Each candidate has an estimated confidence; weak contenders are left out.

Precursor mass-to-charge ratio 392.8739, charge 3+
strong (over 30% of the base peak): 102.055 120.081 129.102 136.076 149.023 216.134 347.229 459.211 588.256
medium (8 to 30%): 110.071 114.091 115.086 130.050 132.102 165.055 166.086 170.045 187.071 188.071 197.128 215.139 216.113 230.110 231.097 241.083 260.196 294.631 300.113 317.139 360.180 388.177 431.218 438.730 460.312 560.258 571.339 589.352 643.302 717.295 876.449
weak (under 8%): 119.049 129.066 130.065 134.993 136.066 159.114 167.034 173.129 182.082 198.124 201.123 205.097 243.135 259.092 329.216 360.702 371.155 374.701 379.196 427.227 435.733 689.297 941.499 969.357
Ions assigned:
132.102 y1
260.196 y2
347.229 y3
460.312 y4
589.352 y5
317.139 b2
388.177 b3
459.211 b4
230.110 b4++
588.256 b5
294.631 b5++
717.295 b6
114.091 y1-H2O
329.216 y3-H2O
571.339 y5-H2O
300.113 b2-NH3
371.155 b3-NH3
360.180 a3
431.218 a4
560.258 a5
102.055 E immonium
Possible identities: {"C[Carbamidomethyl]RAAEELSKL": "secure, 99%"}
Chemical formula: C48H85N15O17S; Calculated mass: 1175.5969 Da; Precursor mass error: +2.6 ppm; Bond coverage: 8 of 9; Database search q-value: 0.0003; Source protein: Programmed cell death 6-interacting protein (PDCD6IP, Q8WUM4); Position in protein: 40-49; Species: Homo sapiens

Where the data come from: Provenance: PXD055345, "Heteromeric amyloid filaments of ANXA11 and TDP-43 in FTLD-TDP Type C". The sample was prepared from Homo sapiens. The sample: material: prefrontal cortex, sarkosyl-insoluble filament extract; clinical group: FTLD-TDP type C; extract: sarkosyl-insoluble, chymotrypsin digest; fraction: 1. Proteins were digested with chymotrypsin. The instrument was Q Exactive Plus, and the fragmentation method was HCD.